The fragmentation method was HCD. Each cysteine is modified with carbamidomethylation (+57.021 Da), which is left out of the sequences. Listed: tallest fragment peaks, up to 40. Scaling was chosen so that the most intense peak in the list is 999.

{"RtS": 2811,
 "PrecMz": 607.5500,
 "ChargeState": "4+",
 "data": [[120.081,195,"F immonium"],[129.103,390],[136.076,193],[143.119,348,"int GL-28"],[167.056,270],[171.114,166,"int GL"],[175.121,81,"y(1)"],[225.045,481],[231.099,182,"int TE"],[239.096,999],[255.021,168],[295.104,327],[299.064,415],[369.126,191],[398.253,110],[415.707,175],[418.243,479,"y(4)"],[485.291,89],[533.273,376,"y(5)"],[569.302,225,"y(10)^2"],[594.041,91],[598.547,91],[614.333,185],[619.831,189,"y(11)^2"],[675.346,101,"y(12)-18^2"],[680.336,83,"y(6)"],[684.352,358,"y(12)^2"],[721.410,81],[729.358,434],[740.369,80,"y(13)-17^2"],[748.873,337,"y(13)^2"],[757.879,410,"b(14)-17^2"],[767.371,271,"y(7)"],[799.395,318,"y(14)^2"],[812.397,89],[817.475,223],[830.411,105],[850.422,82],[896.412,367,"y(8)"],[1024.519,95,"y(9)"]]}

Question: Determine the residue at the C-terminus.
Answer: Arginine, written R.

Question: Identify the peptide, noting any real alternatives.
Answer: VKGLSEDTTEETLKESFDGSVR - 90%

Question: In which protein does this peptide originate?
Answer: Nucleolin (NCL, P19338), residues 576 to 597.

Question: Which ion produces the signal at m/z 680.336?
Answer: At m/z 680.336 the ion is y(6), which denotes the last 6 residues (FDGSVR), charge 1+.

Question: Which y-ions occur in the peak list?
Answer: y1, y4, y5, y6, y7, y8, y9, y10, y11, y12, y13 and y14.

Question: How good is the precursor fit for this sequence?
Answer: theoretical_mz=607.5526; error=-4.3 ppm.